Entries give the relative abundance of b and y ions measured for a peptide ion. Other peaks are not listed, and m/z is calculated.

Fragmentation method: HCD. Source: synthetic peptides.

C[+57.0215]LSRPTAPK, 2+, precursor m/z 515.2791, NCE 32
147.113	14	y_1
244.166	73	y_2
274.122	8	b_2
315.203	6	y_3
358.181	2	b_6++
361.154	2	b_3
393.700	9	b_7++
442.226	4	b_8++
513.303	7	y_5
517.255	10	b_4
614.308	2	b_5
669.404	2	y_6
715.356	10	b_6
756.436	38	y_7
786.393	100	b_7
869.520	4	y_8

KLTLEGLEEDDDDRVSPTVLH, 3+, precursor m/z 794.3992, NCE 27
156.077	100	y_1
242.186	10	b_2
269.161	27	y_2
343.234	5	b_3
368.229	3	y_3
454.769	6	y_8++
456.318	4	b_4
512.283	16	y_9++
566.330	5	y_5
569.796	4	y_10++
585.361	6	b_5
627.310	6	y_11++
642.382	2	b_6
653.362	2	y_6
684.823	2	y_12++
749.344	3	y_13++
755.466	4	b_7
813.866	4	y_14++
815.384	3	b_14++
870.408	4	y_15++
884.509	2	b_8
898.919	23	y_16++
908.434	4	b_16++
963.440	15	y_17++
1007.484	12	b_18++
1019.982	9	y_18++
1057.018	26	b_19++
1070.506	27	y_19++
1113.560	36	b_20++
1127.048	11	y_20++
1128.578	3	b_10
1358.632	2	b_12

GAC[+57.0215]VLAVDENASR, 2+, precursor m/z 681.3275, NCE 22
129.066	1	b_2
175.119	2	y_1
262.151	6	y_2
289.096	36	b_3
333.188	3	y_3
388.165	36	b_4
447.231	6	y_4
501.249	40	b_5
572.286	41	b_6
576.274	10	y_5
617.298	20	y_11++
652.817	1	y_12++
671.354	29	b_7
691.301	62	y_6
786.381	2	b_8
790.369	63	y_7
861.406	100	y_8
915.424	3	b_9
974.490	74	y_9
1029.467	1	b_10
1073.559	17	y_10
1100.504	3	b_11
1187.536	1	b_12

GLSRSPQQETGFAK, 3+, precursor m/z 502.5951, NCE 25
147.113	1	y_1
171.113	10	b_2
218.150	2	y_2
251.143	1	b_5++
258.145	1	b_3
262.147	1	y_5++
299.669	3	b_6++
326.669	1	y_6++
363.698	9	b_7++
365.218	1	y_3
390.698	2	y_7++
414.246	2	b_4
422.240	4	y_4
427.728	7	b_8++
492.249	4	b_9++
501.278	4	b_5
503.254	7	y_9++
523.287	13	y_5
542.773	1	b_10++
546.770	1	y_10++
624.820	4	y_11++
652.330	19	y_6
668.336	100	y_12++
726.389	9	b_7
780.389	19	y_7
854.448	1	b_8
908.447	1	y_8
983.490	1	b_9

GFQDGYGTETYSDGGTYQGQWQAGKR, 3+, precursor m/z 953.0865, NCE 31
175.119	60	y_1
205.097	44	b_2
333.156	30	b_3
360.235	48	y_3
431.272	56	y_4
448.183	18	b_4
465.749	12	y_8++
559.331	51	y_5
668.267	14	b_6
718.855	20	y_13++
745.410	50	y_6
819.885	35	y_15++
873.469	15	y_7
901.416	18	y_16++
930.490	100	y_8
951.940	26	y_17++
1058.549	37	y_9
1095.496	63	y_20++
1177.028	14	y_21++
1205.538	37	y_22++
1221.612	30	y_10
1263.052	17	y_23++
1322.660	15	y_11
1436.703	50	y_13
1551.730	21	y_14
1638.762	25	y_15